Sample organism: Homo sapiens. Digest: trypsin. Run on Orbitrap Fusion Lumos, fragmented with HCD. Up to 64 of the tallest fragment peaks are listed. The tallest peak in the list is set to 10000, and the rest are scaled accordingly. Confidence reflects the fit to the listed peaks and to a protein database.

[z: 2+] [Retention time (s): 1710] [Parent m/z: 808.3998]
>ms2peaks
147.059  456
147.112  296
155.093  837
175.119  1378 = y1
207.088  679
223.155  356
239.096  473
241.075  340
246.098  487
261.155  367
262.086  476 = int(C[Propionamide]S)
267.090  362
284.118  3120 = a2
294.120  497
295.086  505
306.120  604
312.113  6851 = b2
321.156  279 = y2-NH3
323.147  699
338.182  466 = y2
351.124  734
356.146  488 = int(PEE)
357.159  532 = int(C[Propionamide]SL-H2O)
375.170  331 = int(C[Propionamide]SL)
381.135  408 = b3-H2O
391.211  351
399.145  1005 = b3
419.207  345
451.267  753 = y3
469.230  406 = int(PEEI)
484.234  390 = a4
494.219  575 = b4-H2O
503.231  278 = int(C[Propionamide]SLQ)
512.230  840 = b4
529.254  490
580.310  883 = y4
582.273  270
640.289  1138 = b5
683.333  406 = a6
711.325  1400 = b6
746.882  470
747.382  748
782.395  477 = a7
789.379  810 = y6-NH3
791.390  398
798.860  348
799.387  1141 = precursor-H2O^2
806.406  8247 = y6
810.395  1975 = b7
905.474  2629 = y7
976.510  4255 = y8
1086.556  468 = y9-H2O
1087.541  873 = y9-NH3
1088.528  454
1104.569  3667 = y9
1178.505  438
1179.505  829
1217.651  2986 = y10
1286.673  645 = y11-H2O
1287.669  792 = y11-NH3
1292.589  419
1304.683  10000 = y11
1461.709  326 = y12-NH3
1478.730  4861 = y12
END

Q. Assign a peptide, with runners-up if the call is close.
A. HC[Propionamide]SLQAVPEEIYR (prob. 90%)

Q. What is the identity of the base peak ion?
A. m/z: 1304.683 | Ion: y11 | Description: the last 11 residues (SLQAVPEEIYR), charge 1+

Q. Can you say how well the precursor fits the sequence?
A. The calculated m/z comes out at 808.3985, for an error of +1.6 ppm.

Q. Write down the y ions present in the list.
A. y1, y2, y3, y4, y6, y7, y8, y9, y10, y11 and y12.